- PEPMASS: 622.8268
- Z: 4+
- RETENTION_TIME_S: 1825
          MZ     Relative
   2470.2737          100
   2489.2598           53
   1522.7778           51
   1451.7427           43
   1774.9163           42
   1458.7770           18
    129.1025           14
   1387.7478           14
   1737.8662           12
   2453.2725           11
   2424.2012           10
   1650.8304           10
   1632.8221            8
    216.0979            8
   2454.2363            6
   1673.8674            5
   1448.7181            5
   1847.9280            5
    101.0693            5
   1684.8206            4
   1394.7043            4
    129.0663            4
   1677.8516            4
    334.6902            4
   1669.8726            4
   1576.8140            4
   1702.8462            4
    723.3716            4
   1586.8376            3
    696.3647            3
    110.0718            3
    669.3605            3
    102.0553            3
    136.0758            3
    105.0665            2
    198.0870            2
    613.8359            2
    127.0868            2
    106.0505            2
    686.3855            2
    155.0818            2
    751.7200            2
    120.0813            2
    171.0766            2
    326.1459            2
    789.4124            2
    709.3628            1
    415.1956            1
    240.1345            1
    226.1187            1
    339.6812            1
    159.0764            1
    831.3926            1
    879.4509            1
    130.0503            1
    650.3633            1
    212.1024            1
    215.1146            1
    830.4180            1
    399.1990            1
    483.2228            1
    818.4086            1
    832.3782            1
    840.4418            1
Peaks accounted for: y1 +S (106.0505); y12 (1448.7181); y13 +K (1576.8140); y14 +T (1677.8516); y15 +P (1774.9163); y15-NH3++ (879.4509); b4-NH3 (483.2228); b6-H2O (696.3647); a1 (101.0693); immonium E (102.0553)
Peptide candidates:
#1 QEKNTLPTKETIEQEKRSEIS: good, 90%
Mods: none | Calculated monoisotopic mass: 2487.2817 Da | Error: -1.4 ppm | Stretches of unproven order: Q1-L6, E10-I20

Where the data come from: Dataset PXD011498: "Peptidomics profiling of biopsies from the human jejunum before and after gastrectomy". Organism: Homo sapiens. Sample details: material: jejunum biopsy tissue; extract: peptides, guanidine HCl homogenate, acetonitrile precipitation, HLB solid phase extraction, reduced and alkylated. Take into account that no protease digestion was applied to these peptides. These spectra were measured on Q Exactive.